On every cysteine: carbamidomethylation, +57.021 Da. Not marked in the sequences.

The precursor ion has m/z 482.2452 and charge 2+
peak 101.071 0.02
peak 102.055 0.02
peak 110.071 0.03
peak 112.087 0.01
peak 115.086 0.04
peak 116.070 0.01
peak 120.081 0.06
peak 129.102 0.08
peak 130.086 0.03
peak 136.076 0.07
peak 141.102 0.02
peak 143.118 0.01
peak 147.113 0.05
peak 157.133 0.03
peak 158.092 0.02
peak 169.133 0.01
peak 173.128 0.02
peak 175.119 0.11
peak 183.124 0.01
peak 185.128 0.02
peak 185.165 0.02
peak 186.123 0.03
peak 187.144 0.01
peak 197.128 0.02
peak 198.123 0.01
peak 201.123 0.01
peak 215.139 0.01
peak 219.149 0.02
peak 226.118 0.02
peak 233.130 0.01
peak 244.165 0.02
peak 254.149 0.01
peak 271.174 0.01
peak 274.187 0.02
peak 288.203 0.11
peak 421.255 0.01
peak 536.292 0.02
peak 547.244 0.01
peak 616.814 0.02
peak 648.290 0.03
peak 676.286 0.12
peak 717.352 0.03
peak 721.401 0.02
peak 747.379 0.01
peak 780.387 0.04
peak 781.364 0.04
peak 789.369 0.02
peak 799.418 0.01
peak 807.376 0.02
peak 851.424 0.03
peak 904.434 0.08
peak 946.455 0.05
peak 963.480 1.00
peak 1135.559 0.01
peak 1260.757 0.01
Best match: [+26.0157]-RGCFEIR [0.75]; alternatively something unlisted [0.25]
Observed mass: 962.476 Da
Fragment annotation: prec (963.480) | b5 (676.286) | y2 (288.203) | y1 (175.119) | imm(F) (120.081) | y6 (781.364) | a5 (648.290) | imm(E) (102.055) | b6 (789.369) | y1-NH3 (158.092) | b1 (183.124) | b4 (547.244) | y2-NH3 (271.174) | imm(R-NH3) (112.087)

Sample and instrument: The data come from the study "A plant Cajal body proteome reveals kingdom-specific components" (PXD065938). The analysed material came from Nicotiana benthamiana. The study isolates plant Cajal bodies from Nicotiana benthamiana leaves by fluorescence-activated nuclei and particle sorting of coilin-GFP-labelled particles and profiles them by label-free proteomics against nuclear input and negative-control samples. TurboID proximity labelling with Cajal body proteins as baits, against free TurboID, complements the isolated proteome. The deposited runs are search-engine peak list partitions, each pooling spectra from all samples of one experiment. Peptides were produced with trypsin as the protease. The peak lists were processed by MaxQuant, which moves fragments of known charge to their 1+ m/z.